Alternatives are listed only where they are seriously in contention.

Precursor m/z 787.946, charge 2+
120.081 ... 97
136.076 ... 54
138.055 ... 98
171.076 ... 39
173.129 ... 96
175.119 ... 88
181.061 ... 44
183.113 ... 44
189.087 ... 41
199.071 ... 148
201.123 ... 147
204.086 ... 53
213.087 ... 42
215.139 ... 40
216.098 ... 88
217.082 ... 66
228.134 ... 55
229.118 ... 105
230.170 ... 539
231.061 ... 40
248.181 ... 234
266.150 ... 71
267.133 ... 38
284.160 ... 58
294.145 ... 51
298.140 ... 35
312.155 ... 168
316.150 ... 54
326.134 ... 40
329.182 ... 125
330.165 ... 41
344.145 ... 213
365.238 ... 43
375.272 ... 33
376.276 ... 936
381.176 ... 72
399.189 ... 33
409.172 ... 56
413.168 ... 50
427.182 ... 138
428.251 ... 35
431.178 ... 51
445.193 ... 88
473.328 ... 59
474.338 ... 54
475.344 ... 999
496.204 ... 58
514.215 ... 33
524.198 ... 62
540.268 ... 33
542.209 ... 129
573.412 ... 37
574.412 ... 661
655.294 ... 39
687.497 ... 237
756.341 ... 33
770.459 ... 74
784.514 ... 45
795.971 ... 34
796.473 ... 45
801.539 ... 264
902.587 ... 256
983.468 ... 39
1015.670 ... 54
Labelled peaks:
173.129,int(SL-CO)
183.113,int(SL-H2O)
189.087,a2
199.071,b2-H2O
201.123,int(SL)
215.139,int(LT)
216.098,int(TN)
217.082,b2
228.134,int(NL)
229.118,int(LD)
230.170,cleaved tag
231.061,int(DD)
298.140,int(SLD-H2O)
312.155,b3-H2O
316.150,int(SLD)
329.182,int(LTN)
330.165,b3
344.145,int(LDD)
376.276,y1
427.182,b4-H2O
428.251,int(TNLV)
431.178,int(SLDD)
445.193,b4
475.344,y2
542.209,b5-H2O
574.412,y3
655.294,b6-H2O
687.497,y4
756.341,b7-H2O
784.514,y5-NH3
801.539,y5
902.587,y6
983.468,b9-H2O
1015.670,y7
Peptide call: ESLDDLTNLVVK(+229.16)
Reliability: 99%
Mods: a TMT 6/10/11-plex tag on K12 | Chemical formula: C66[13C]4H120N15[15N]O24 | Matched intensity: 77% | Backbone bonds with an ion: 10 of 11 | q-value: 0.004 | From protein: Insulin-degrading enzyme (IDE, P14735) | Species: Homo sapiens | Order not shown by the fragments: E1-S2

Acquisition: Origin (species): Homo sapiens. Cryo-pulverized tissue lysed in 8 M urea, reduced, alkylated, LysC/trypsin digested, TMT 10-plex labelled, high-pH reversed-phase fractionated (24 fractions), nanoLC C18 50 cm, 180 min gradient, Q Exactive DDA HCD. Sample details: material: lung tissue; clinical group: never-smoker lung adenocarcinoma without EGFR or ALK alteration; extract: tryptic peptides, high-pH reversed-phase fraction, global proteome; fraction: 4. Cleaved with trypsin. Recorded with HCD fragmentation (instrument: Q Exactive).